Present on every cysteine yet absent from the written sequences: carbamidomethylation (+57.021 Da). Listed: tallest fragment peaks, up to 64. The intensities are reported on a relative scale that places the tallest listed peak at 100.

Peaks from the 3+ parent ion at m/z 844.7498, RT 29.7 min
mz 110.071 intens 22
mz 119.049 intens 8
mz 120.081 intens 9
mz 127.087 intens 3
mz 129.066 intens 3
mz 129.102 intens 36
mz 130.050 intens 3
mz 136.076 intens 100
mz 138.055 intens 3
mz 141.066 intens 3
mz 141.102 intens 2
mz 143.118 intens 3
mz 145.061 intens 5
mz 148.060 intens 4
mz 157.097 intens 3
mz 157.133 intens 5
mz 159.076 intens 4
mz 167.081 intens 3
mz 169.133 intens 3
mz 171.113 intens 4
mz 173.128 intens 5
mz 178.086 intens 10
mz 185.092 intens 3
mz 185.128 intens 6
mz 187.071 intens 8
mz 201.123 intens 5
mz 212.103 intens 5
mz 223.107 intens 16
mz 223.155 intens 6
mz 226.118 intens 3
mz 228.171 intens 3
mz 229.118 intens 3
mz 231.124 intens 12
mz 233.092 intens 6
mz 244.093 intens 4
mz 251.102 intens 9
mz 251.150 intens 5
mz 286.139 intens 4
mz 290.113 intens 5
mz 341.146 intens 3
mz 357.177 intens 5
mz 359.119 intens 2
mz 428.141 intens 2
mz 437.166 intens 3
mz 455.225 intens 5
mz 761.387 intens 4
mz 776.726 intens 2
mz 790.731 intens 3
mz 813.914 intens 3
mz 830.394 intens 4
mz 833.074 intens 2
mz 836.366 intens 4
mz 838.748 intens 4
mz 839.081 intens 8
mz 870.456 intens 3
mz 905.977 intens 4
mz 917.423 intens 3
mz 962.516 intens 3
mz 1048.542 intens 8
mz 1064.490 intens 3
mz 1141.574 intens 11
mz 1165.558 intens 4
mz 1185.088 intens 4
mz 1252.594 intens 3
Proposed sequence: YSGEGDLAIVKFSPNEQNKHIGE
Confidence: secure
Alternatives: none found
Mass error: -0.7 ppm | Share of listed intensity explained: 73% | Bond coverage: 11 of 22 | Termini: one end was not made by the enzyme
Explained peaks: {"148.06": "y1", "455.23": "y4", "1165.56": "y10", "1252.59": "y11", "813.91": "y14^2+", "870.46": "y15^2+", "905.98": "y16^2+", "962.52": "y17^2+", "1048.54": "y19^2+", "1141.57": "y21^2+", "761.39": "y21^3+", "1185.09": "y22^2+", "251.10": "b2", "437.17": "b4", "130.05": "y1-H2O", "187.07": "y2-H2O", "233.09": "b2-H2O", "290.11": "b3-H2O", "223.11": "a2", "838.75": "precursor-H2O^3+", "839.08": "precursor-NH3^3+", "143.12": "int IG-CO", "145.06": "int SG", "157.10": "int SP-CO", "157.13": "int LA-CO", "167.08": "int SP-H2O", "171.11": "int IG", "185.09": "int SP", "185.13": "int LA", "201.12": "int DL-CO", "212.10": "int PN", "223.16": "int HI-CO", "228.17": "int VK", "229.12": "int DL", "244.09": "int NE", "251.15": "int HI", "286.14": "int GDL", "341.15": "int PNE", "357.18": "int GDLA", "359.12": "int GEGD", "110.07": "Imm-H", "120.08": "Imm-F", "136.08": "Imm-Y"}

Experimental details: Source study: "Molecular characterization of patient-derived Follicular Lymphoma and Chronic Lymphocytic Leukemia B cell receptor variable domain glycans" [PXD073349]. The origin of the sample is Homo sapiens. The study characterises N-glycans occupying variable domain glycosylation sites of B cell receptors from patient-derived follicular lymphoma tumours, with chronic lymphocytic leukemia B cell clones as comparators. Immunoglobulins (IgG and IgM BCRs) were separated on gels and bands were digested and analysed by glycopeptide LC-MS; molecular dynamics relates glycan processing to site accessibility. Experimental condition: material: B cell receptor immunoglobulin (gel band); isotype: IgM. Protease for the digest: Glu-C. The instrument used was Orbitrap Exploris 480.